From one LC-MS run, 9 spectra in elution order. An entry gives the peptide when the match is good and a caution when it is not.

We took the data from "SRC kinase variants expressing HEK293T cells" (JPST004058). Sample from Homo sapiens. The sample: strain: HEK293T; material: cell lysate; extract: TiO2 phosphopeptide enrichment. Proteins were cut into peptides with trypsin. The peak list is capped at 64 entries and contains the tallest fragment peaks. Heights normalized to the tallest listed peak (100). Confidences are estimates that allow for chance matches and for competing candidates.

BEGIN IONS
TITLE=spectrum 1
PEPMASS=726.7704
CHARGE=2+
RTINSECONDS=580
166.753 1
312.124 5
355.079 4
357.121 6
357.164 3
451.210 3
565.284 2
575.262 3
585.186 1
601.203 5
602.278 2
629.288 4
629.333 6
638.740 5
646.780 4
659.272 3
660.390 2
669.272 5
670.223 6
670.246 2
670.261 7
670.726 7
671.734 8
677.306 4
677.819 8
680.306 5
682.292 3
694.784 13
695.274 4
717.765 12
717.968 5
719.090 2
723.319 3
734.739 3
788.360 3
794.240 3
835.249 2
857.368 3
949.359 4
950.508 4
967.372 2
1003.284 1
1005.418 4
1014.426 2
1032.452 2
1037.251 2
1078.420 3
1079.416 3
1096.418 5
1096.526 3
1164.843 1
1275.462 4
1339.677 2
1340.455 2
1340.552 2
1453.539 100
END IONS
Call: IY(+79.97)EDGDDDM(+15.99)KR (prob. 99%)
Fragment annotation: 357.121 (b2), 565.284 (y4), 670.223 (y10^2), 670.726 (y10^2 M+1), 680.306 (y5), 717.765 (precursor-H2O^2), 949.359 (y8-H2O), 967.372 (y8), 1003.284 (b8), 1078.420 (y9-H2O), 1079.416 (y9-NH3), 1096.418 (y9)

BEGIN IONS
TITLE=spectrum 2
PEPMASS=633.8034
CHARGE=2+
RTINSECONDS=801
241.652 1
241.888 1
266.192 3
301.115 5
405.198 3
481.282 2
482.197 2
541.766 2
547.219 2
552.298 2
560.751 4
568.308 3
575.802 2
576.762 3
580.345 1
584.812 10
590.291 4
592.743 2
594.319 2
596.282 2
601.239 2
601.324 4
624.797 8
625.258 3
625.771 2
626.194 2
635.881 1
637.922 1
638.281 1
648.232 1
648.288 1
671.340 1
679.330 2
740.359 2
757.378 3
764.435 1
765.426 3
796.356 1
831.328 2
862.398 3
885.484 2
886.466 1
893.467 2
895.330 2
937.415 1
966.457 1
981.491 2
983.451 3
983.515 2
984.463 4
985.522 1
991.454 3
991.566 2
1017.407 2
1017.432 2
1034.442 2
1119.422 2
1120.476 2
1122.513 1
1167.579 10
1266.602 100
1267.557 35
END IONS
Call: SPVSKS(+79.97)PVEEK (prob. 75%) / SPVS(+79.97)KSPVEEK (prob. 25%)
Positional isomers that this scan does not fully resolve.
Fragment annotation, assuming the first: 405.198 (y3), 481.282 (b5-H2O), 541.766 (y9^2), 560.751 (b10^2), 568.308 (b6-H3PO4), 584.812 (precursor-H3PO4^2), 590.291 (y10^2), 601.324 (y5), 624.797 (precursor-H2O^2), 648.288 (b6-H2O), 764.435 (b8-H3PO4), 862.398 (b8), 885.484 (y8-H3PO4), 893.467 (b9-H3PO4), 983.451 (y8), 991.454 (b9), 1120.476 (b10), 1266.602 (precursor)

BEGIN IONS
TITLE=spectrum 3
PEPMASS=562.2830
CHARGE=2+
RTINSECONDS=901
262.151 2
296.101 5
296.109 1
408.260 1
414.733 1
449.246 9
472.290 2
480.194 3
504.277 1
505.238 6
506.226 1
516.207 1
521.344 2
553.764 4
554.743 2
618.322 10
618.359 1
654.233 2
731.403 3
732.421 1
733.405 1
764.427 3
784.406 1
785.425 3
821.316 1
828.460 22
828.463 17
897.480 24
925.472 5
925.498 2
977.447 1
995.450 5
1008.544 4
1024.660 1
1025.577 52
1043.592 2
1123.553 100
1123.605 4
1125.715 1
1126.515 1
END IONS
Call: KS(+79.97)PIINESR (prob. 99%)
Fragment annotation: 262.151 (y2), 296.101 (b2), 408.260 (b4-H3PO4), 414.733 (y7^2), 449.246 (y8-H3PO4^2), 505.238 (y4), 521.344 (b5-H3PO4), 553.764 (precursor-NH3^2), 618.322 (y5), 731.403 (y6), 764.427 (b7-H3PO4), 828.460 (y7), 897.480 (y8-H3PO4), 977.447 (y8-H2O), 995.450 (y8), 1123.553 (precursor)

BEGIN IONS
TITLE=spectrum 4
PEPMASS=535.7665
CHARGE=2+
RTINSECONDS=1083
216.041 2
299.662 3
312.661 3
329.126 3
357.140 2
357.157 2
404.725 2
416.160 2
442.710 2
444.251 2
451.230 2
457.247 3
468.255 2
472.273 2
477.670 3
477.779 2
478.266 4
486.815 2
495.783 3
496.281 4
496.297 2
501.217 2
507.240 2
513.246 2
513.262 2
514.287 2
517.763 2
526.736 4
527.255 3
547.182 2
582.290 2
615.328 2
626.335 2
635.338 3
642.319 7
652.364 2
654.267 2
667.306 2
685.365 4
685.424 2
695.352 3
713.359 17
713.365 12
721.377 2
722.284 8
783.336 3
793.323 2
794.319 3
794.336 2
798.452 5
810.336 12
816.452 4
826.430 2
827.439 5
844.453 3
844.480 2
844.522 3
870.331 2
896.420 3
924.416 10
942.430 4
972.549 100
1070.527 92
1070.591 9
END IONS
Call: RLS(+79.97)ESSALK (prob. 65%) / RLSES(+79.97)SALK (prob. 25%) / RLSESS(+79.97)ALK (prob. 10%)
Positional isomers that this scan does not fully resolve.
Fragment annotation, assuming the first: 468.255 (b4-H3PO4), 527.255 (precursor-NH3^2), 642.319 (b6-H3PO4), 713.359 (b7-H3PO4), 722.284 (b6-H2O), 783.336 (y7-H2O), 793.323 (b7-H2O), 794.319 (b7-NH3), 816.452 (y8-H3PO4), 826.430 (b8-H3PO4), 896.420 (y8-H2O), 924.416 (b8), 1070.527 (precursor)

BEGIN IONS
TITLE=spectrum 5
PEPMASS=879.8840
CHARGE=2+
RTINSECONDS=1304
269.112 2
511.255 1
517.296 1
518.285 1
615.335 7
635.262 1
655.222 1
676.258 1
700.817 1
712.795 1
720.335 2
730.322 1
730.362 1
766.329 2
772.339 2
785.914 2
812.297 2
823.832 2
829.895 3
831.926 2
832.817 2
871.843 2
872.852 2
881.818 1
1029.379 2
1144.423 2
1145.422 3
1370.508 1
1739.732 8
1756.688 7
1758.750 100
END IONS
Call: LDADKY(+79.97)ENDPELEK (prob. 90%)
Fragment annotation: 518.285 (y4), 615.335 (y5), 730.362 (y6), 1029.379 (b8), 1144.423 (b9), 1145.422 (b9 M+1), 1370.508 (b11), 1758.750 (precursor)

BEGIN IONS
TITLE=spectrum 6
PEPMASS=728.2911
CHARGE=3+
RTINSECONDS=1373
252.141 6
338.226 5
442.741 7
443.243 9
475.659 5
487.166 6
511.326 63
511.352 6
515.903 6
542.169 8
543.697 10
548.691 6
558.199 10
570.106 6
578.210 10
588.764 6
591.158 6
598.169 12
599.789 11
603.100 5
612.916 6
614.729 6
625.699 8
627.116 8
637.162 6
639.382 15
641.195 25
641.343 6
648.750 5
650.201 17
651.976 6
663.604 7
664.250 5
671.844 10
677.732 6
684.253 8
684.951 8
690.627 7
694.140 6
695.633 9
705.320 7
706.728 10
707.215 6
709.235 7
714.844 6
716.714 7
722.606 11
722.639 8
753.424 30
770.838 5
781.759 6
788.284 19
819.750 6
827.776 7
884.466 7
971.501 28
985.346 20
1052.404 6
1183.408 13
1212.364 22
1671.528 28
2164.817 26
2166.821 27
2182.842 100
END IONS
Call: Y(+79.97)RSQS(+79.97)GEDESMNQPGPIK (prob. 60%) / Y(+79.97)RS(+79.97)QSGEDESMNQPGPIK (prob. 15%) / YRS(+79.97)QS(+79.97)GEDESMNQPGPIK (prob. 15%)
Positional isomers that this scan does not fully resolve.
Fragment annotation, assuming the first: 442.741 (y8^2), 487.166 (b3), 511.326 (y5), 542.169 (b8^2), 598.169 (b9-NH3^2), 639.382 (y6), 641.195 (b10-H2O^2), 650.201 (b10^2), 684.253 (b5-H3PO4), 695.633 (precursor-H3PO4^3), 706.728 (b11-H2O^2), 707.215 (b11-NH3^2), 722.606 (precursor-NH3^3), 753.424 (y7), 827.776 (b13-H2O^2), 884.466 (y8), 971.501 (y9), 985.346 (b8-H3PO4), 1212.364 (b9), 2182.842 (precursor)

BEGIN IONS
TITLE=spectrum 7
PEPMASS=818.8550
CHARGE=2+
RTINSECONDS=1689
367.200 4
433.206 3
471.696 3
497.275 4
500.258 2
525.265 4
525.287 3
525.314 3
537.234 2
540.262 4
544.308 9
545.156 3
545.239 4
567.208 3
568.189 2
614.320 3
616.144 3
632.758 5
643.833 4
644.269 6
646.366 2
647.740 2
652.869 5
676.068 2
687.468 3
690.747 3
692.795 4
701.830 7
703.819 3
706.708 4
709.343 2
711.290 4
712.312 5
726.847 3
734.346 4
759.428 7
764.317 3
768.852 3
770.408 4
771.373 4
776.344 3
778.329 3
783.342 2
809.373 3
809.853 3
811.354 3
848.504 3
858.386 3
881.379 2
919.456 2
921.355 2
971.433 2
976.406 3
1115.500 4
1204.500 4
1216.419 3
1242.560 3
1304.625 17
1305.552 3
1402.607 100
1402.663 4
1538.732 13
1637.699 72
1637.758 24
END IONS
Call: AYPTSVC(+57.02)FS(+79.97)PDGKK (prob. 85%) / something else (prob. 15%)
Fragment annotation: 433.206 (b4), 544.308 (y5), 545.239 (internal PTSVC(+57.02)), 644.269 (y11-H2O^2), 692.795 (y12-H2O^2), 734.346 (y13-H3PO4^2), 783.342 (y13^2), 809.853 (precursor-H2O^2), 858.386 (y7), 1204.500 (y10), 1304.625 (y12-H3PO4), 1305.552 (y11), 1402.607 (y12)

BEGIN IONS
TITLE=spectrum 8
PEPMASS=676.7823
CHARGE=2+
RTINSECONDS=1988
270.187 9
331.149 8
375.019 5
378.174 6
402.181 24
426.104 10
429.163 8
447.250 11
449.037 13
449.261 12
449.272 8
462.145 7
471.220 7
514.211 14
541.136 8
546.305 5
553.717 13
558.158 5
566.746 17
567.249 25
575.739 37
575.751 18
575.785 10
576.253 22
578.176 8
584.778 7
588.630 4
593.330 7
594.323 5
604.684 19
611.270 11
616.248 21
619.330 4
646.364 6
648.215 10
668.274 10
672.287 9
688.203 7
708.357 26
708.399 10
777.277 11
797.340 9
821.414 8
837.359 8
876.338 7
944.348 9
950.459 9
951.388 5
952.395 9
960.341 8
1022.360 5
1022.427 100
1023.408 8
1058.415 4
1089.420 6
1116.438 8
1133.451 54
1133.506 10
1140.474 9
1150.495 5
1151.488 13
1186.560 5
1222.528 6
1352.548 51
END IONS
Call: MAQAY(+79.97)DFALDK (prob. 99%)
Fragment annotation: 331.149 (b3), 402.181 (b4), 558.158 (internal QAY(+79.97)D), 566.746 (y9-H2O^2), 575.739 (y9^2), 593.330 (y5), 611.270 (y10^2), 668.274 (precursor-NH3^2), 708.357 (y6), 951.388 (y7), 960.341 (b8-H2O), 1022.427 (y8), 1133.451 (y9-NH3), 1150.495 (y9)

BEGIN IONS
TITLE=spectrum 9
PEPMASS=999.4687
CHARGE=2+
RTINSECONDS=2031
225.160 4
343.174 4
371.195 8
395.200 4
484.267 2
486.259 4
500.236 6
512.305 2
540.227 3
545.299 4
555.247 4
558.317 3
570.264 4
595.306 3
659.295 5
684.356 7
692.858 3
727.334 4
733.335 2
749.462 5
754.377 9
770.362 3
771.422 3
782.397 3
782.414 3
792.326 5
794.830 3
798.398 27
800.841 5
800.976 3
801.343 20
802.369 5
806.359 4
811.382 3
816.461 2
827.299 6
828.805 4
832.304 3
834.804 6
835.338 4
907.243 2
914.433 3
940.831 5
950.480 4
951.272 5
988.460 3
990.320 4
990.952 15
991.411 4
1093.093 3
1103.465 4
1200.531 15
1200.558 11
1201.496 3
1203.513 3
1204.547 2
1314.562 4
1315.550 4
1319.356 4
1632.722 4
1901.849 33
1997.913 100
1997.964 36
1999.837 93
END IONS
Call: LQELEANPPSDVY(+79.97)LSSR (prob. 35%) / LQELEANPPSDVYLS(+79.97)SR (prob. 25%) / LQELEANPPSDVYLSS(+79.97)R (prob. 20%) / something else (prob. 20%)
Positional isomers that this scan does not fully resolve.
Fragment annotation, assuming the first: 371.195 (b3), 484.267 (b4), 595.306 (b5-H2O), 684.356 (b6), 798.398 (b7), 950.480 (precursor-H3PO4^2), 990.952 (precursor-NH3^2), 1103.465 (y9), 1200.531 (y10), 1314.562 (y11), 1632.722 (b14-NH3), 1997.913 (precursor)